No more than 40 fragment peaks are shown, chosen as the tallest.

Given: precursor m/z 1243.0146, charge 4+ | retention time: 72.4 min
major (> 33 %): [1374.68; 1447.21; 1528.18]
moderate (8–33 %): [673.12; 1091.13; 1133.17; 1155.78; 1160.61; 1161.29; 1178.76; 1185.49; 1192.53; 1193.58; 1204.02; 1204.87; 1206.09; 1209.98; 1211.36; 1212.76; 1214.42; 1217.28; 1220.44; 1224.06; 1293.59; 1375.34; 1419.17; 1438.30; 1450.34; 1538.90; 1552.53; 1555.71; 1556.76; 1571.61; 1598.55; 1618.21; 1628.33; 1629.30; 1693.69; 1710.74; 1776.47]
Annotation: nothing assigned
Putative peptide: unidentified

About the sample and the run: Proteins were subjected to digestion with trypsin. The fragments were produced by CID. MS2 resolution: low (0.5 m/z tolerance).